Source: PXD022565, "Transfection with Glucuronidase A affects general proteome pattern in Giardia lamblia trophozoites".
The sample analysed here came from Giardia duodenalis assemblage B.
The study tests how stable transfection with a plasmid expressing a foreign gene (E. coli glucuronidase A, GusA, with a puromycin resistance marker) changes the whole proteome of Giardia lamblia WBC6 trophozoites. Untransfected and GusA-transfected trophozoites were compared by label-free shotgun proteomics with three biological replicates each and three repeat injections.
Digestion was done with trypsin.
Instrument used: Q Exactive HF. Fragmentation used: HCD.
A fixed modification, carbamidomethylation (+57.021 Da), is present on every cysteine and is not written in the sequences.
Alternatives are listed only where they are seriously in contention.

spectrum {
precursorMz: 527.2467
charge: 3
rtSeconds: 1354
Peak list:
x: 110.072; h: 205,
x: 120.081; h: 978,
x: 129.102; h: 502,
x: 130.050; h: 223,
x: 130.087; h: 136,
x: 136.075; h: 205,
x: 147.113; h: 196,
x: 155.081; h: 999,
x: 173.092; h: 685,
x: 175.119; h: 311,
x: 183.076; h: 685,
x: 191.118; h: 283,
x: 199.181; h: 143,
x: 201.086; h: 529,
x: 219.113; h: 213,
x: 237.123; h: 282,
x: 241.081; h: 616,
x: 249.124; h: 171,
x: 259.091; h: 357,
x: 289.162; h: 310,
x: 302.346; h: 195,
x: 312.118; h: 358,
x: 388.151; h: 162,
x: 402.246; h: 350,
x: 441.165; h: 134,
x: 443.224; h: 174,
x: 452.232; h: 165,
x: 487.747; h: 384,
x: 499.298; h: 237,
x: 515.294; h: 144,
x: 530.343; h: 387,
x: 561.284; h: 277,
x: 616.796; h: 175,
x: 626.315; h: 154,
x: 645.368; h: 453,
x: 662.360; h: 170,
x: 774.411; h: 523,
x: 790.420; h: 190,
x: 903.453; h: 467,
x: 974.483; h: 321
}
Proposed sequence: EAEEFAEEDKINR (confident, 99%)
Calculated mass: 1578.7162 Da | Precursor error: +1.3 ppm | Matched intensity: 68% | Bonds covered: 10 of 12 | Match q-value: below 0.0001 | Protein match: Bip/Heat shock protein 70 / Zinc finger/ C3HC4 type (QR46_0237, A0A132P0C8) | Measured neutral mass: 1578.718 Da | Order not fixed by the main ion series: E1-A2
Interpreted peaks: immonium F 120.08, a2 173.09, y1 175.12, b2-H2O 183.08, int FA-CO 191.12, b2 201.09, int FA 219.11, int EE-H2O 241.08, int EE 259.09, y2 289.16, b3-H2O 312.12, y3 402.25, b4-H2O 441.17, y7-H2O++ 443.22, y7++ 452.23, y8++ 487.75, y4 530.34, y9++ 561.28, y10-H2O++ 616.80, y5 645.37, y6 774.41, y7 903.45, y8 974.48